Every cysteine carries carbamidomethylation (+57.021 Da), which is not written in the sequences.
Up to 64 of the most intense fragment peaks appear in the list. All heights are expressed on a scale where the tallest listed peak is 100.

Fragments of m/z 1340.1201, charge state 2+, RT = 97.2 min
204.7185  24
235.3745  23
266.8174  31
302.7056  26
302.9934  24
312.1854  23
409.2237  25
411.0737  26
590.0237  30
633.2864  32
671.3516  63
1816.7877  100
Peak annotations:
409.2237,y3+
671.3516,y5+
1816.7877,y14+
633.2864,b6-H2O+
Leading candidate: YSITDALVYQFEDNSFDYVFSR - low, 60%

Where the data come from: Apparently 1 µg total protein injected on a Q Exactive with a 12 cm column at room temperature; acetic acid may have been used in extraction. The proteins underwent trypsin digestion. Ions fragmented via HCD.